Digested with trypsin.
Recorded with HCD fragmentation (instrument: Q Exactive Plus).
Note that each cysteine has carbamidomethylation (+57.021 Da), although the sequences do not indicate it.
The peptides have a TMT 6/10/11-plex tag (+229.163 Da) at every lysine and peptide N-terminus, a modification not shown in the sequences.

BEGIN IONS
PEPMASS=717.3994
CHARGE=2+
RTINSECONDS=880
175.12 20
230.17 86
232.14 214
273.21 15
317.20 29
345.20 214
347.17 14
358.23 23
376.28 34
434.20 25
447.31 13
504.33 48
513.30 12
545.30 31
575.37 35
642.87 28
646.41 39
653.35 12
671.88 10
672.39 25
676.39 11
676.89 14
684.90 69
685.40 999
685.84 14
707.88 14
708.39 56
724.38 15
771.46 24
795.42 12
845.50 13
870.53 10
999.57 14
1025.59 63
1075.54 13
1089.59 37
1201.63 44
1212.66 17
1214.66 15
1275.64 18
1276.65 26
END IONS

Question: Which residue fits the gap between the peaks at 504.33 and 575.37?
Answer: The two peaks differ by 71.04; this matches alanine (A), residue mass 71.04.

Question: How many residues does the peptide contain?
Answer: 10 amino acid residues.

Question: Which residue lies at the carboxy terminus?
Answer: K (lysine).

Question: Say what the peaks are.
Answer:
| m/z | ion |
|---|---|
| 376.28 | y1 |
| 447.31 | y2 |
| 504.33 | y3 |
| 575.37 | y4 |
| 646.41 | y5 |
| 845.50 | y7 |
| 1089.59 | y9 |
| 545.30 | y9++ |
| 345.20 | b1 |
| 1025.59 | y9-CH4SO |
| 513.30 | y9-CH4SO++ |
| 653.35 | b4-CH4SO |
| 724.38 | b5-CH4SO |
| 795.42 | b6-CH4SO |
| 317.20 | a1 |
| 685.40 | prec-CH4SO++ |
| 708.39 | prec-H2O++ |
| 230.17 | intact tag |

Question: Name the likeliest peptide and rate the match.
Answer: DPM[+15.9949]QAAAGAK
Posterior probability: 99%
Further peaks fit a co-eluting peptide: QSGAVVVESDGR, charge 2, m/z 716.88; its peaks: y1 175.12, y2 232.14, y3 347.17, y4 434.20, b5 672.39, b6 771.46, b7 870.53, b8 999.57, y11 1075.54, b10 1201.63